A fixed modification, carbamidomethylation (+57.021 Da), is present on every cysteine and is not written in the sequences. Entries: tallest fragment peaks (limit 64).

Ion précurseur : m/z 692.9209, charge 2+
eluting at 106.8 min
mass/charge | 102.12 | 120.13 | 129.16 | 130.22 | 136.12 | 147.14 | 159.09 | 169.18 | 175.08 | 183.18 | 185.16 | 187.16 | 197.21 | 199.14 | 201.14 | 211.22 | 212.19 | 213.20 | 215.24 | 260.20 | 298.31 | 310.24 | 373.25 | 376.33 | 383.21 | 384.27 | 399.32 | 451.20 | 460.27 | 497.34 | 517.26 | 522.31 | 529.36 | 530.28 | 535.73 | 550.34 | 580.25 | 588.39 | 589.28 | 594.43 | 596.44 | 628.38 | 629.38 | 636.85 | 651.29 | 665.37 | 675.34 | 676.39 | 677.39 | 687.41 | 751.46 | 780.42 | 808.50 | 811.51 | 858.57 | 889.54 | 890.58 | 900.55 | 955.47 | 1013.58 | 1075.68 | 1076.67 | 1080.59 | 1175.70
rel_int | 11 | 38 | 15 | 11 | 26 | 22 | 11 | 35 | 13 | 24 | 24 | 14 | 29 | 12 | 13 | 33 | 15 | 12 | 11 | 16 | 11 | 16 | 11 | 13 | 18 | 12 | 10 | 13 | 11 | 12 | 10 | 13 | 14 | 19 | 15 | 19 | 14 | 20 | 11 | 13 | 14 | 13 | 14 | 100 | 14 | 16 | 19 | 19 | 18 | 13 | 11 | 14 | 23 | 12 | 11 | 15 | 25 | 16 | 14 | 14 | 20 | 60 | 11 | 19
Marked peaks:
147.14,y1
260.20,y2
373.25,y3
529.36,y5
889.54,y8
1075.68,y9
636.85,y11²⁺
211.22,b2
310.24,b3
129.16,y1-H2O
183.18,a2
120.13,immonium F
159.09,immonium W
Candidates:
  IPVWNVFGVLIK - 99%
PTMs: none
Formula: C70H109N15O14
Mass error: -0.4 ppm
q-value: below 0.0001
Protein: Putative virion structural protein 9 (SPN3US_0082, G5DEH5)
Residues: 429-440
Species: Salmonella phage
Measured neutral mass: 1383.827 Da

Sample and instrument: The analysed material came from Salmonella phage SPN3US. Sample conditions: material: cells; medium: M9CA medium with glucose. The proteins underwent trypsin digestion. Recorded on Orbitrap Fusion Lumos. MS2 resolution: low (0.5 m/z tolerance).